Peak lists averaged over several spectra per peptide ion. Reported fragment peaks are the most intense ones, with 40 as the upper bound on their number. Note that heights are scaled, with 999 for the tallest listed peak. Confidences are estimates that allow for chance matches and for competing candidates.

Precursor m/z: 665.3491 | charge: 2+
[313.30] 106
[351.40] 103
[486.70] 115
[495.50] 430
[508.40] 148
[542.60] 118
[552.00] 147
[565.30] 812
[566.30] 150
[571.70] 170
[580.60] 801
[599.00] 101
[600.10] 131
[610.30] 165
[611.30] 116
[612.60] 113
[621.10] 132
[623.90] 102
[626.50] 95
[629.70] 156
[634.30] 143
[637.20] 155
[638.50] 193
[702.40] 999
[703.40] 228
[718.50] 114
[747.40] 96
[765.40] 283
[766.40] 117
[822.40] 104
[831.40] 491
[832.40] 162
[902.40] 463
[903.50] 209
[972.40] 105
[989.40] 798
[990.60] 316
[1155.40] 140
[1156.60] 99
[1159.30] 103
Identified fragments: a4 = 313.30; y9++ = 495.50; y4 = 508.40; y10++ = 552.00; y5 = 565.30; y5 iso1 = 566.30; y11++ = 580.60; b7-H2O = 610.30; y6 = 702.40; y6 iso1 = 703.40; b8-H2O = 747.40; b8 = 765.40; b8 iso1 = 766.40; b9 = 822.40; y7 = 831.40; y7 iso1 = 832.40; y8 = 902.40; y8 iso1 = 903.50; y9-NH3 = 972.40; y9 = 989.40; y9 iso1 = 990.60
Top candidate: GLGLSAEHGSFVR [very strong, 99%]
PTMs: none
Theoretical neutral mass: 1328.6837 Da
Matched intensity: 75%
Cleavages seen: 8 of 12

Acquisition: Sample organism: Schizosaccharomyces pombe. The spectra were recorded with CID fragmentation. Fragment m/z values are accurate only to about 0.5.